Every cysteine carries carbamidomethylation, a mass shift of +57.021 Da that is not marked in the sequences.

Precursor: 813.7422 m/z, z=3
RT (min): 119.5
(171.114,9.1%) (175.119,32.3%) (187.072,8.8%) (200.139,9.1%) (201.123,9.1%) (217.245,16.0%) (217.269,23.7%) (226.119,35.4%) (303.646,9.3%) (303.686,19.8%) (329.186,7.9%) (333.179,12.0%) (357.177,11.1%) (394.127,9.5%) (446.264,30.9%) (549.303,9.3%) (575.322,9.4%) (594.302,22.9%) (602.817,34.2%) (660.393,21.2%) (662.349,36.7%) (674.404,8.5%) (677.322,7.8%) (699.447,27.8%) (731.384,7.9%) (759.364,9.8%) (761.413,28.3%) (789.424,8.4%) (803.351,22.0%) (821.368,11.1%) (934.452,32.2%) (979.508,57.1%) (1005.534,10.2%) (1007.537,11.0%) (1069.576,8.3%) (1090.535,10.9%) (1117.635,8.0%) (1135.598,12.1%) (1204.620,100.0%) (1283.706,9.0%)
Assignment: LSQVYDDIVAMPQGFDTIIGEK - 0.90
Calculated mass: 2438.2039 Da; Precursor mass error: +0.3 ppm; Bond coverage: 9 of 21; Protein match: ATP-binding cassette domain-containing protein (IGS65_005305, A0AAX1K0N9); Position in protein: 453-474; Organism: Streptococcus mutans
Fragment ions: 171.11 [internal VA] | 187.07 [internal GE] | 201.12 [b2] | 226.12 [internal PQ] | 329.19 [b3] | 333.18 [y3] | 394.13 [internal YDD] | 446.26 [y4] | 594.30 [y11-NH3(2+)] | 602.82 [y11(2+)] | 660.39 [y6] | 803.35 [b7-H2O] | 821.37 [b7] | 934.45 [b8] | 979.51 [y9] | 1090.54 [y10-NH3] | 1204.62 [y11]
Likely also present: YGNKDVAYYNLEMLVSATLDR (3+, m/z 812.40): 175.12 [y1] | 662.35 [y6] | 677.32 [b6] | 761.41 [y7] | 1005.53 [y9]

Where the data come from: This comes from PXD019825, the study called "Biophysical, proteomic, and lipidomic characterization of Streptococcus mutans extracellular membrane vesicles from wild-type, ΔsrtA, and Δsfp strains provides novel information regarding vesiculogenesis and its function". Organism: Streptococcus mutans serotype C. Experimental condition: material: cytoplasmic membrane; medium: Terleckyj defined medium; genotype: wild type. Proteolysis was carried out with trypsin. Instrument of acquisition: Q Exactive HF.